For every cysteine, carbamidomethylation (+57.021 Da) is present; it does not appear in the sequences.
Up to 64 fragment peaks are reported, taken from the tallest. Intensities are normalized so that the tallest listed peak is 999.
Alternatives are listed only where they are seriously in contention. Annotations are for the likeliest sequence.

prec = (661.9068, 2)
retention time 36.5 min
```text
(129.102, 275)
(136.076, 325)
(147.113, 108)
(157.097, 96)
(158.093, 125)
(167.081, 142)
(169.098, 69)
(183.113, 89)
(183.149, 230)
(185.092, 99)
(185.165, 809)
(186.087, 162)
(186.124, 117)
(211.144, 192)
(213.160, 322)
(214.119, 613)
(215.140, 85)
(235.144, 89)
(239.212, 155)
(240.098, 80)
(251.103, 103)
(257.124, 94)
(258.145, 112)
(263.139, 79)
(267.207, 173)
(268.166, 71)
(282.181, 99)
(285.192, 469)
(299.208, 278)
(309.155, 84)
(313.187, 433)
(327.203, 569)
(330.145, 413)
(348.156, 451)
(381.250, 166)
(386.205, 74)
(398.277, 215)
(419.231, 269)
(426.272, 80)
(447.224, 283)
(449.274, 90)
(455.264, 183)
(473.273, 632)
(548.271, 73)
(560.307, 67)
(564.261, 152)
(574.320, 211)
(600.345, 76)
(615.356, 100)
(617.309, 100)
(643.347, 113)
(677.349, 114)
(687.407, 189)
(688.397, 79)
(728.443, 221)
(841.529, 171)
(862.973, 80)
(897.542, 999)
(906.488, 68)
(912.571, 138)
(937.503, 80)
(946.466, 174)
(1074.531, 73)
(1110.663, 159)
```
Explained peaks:
147.113 y(1) +K
473.273 y(4) +PTQ
574.320 y(5) +T
687.407 y(6) +I
897.542 y(8) +PI
449.274 y(8)^2+
1110.663 y(11) +GGV
213.160 b(2) +IV
327.203 b(4) +GG
426.272 b(5) +V
129.102 y(1)-H2O
258.145 y(2)-NH3
455.264 y(4)-H2O
185.165 a(2)
299.208 a(4)
398.277 a(5)
214.119 internal VGG
313.187 internal VGGV
Rank 1: IVGGVPIITPTQK
Assignment confidence: near certain, 99%
Alternatives: n/a
Modifications: none
Chemical formula: C61H107N15O17
Calculated mass: 1321.7969 Da
Error: +1.6 ppm
Matched intensity: 48%
Taxon: Homo sapiens
Order not shown by the fragments: I1-V2, P6-I7, P10-Q12

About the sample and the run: Origin (species): Homo sapiens. Fragment ions were generated by HCD.